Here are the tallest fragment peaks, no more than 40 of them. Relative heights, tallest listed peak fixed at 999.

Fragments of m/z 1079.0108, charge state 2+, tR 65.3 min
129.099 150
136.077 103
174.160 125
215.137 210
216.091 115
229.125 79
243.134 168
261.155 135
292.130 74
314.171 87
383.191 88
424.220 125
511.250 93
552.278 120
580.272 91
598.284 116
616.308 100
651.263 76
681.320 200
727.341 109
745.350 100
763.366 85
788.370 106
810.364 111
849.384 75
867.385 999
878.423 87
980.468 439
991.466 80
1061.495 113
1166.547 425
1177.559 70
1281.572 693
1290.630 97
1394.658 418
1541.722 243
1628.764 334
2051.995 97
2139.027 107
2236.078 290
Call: ELASQSFIDWIGEEQYNK, probability 99%
PTMs: none; Elemental formula: C97H141N23O33; Monoisotopic mass: 2156.0062 Da; Error: +0.4 ppm; Cleavages seen: 14 of 17; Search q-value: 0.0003; Order taken from the database: E1-L2, S4-Q5, N17-K18
Ion assignments: 136.077 immonium Y, 215.137 a2, 243.134 b2, 261.155 y2, 292.130 int(QY), 314.171 b3, 383.191 b4-H2O, 424.220 y3, 511.250 b5-H2O, 552.278 y4, 598.284 b6-H2O, 681.320 y5, 745.350 b7-H2O, 763.366 b7, 810.364 y6, 867.385 y7, 980.468 y8, 991.466 b9, 1166.547 y9, 1177.559 b10, 1281.572 y10, 1290.630 b11, 1394.658 y11, 1541.722 y12, 1628.764 y13

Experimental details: Proteolytic enzyme: trypsin.